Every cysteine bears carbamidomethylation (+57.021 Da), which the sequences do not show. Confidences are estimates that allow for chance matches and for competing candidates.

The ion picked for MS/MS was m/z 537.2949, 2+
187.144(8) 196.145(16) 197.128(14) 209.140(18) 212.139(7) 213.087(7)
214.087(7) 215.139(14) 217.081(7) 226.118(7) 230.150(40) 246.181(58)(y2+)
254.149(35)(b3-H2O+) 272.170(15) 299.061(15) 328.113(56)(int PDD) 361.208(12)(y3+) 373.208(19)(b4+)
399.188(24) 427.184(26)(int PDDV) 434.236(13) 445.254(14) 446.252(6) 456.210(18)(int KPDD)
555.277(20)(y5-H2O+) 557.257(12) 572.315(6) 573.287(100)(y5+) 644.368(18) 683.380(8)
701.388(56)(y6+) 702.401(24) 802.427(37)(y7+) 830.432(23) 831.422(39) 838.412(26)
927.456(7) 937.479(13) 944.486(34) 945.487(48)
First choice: GTITKPDDVK (confident, 99%)
Mods: none
Monoisotopic mass: 1072.5764 Da
Error: -1.1 ppm
Bond coverage: 5 of 9
Taxon: Leishmania mexicana
Neutral mass: 1072.575 Da
Order not shown by the fragments: G1-I3, P6-D7, V9-K10

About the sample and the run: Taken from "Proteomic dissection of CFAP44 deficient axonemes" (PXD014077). Biological source: Leishmania mexicana MHOM/GT/2001/U1103. Enzyme: trypsin. Spectra from Q Exactive, fragmentation method HCD.